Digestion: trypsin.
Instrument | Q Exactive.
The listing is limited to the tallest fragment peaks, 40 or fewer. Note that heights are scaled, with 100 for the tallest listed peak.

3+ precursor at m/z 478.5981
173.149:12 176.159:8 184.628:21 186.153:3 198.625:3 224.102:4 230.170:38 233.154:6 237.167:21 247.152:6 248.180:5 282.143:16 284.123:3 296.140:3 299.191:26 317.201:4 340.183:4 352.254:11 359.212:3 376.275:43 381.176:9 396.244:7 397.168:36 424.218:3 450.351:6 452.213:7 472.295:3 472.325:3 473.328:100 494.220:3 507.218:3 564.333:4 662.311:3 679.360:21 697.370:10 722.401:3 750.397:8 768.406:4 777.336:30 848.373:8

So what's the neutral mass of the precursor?
From (m/z − 1.00728) × 3 we get 1432.772 Da.

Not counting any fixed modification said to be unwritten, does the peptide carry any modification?
Yes, the following: a TMT 6/10/11-plex tag on the N-terminus, phosphorylation on S1 and a TMT 6/10/11-plex tag on K9.

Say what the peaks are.
230.170	whole tag
237.167	y2++
284.123	int(PAD)
376.275	y1
381.176	int(PPAD)
396.244	b2-H3PO4
397.168	b1
452.213	int(PPADA)
473.328	y2
494.220	b2
564.333	b4-H3PO4
662.311	b4
679.360	b5-H3PO4
750.397	b6-H3PO4
777.336	b5
848.373	b6

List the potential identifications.
  (tmt)-S(ph)PPADAIPK(tmt) - 0.99

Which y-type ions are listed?
y1 and y2.